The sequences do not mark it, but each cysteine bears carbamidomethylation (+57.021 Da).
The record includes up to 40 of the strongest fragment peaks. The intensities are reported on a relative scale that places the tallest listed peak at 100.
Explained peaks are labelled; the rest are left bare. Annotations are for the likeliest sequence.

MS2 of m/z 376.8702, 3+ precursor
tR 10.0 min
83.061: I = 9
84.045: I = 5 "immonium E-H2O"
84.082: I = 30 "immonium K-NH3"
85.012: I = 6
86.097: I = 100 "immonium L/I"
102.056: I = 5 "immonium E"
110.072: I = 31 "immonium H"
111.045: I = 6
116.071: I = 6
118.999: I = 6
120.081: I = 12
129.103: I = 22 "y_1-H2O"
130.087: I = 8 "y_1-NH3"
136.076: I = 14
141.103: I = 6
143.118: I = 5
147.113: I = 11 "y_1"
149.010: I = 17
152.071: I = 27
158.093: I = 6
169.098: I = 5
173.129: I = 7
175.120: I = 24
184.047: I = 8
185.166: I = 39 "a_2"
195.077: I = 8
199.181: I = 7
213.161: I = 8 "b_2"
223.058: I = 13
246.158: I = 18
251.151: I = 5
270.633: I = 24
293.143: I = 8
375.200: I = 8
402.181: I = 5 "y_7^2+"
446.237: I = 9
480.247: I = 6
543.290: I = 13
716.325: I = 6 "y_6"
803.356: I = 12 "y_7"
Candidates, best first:
1. VILSSEHSEK, probability 90%
Elemental formula: C48H81N13O18 | Mass error: +5.8 ppm | Share of listed intensity explained: 50% | Cleavages seen: 4 of 9 | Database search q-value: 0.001 | Source protein: Putative assembly protein (KsCSTR_37230, Q1Q6A1) | Protein positions: 781-790 | Observed mass: 1127.589 Da | Stretches of unproven order: V1-I2, S5-E9

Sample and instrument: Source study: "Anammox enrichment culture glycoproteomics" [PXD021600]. The study covers Candidatus Kuenenia stuttgartensis and Candidatus Brocadia sapporoensis. The sample was digested using trypsin. Acquisition details: instrument Q Exactive, fragmentation HCD.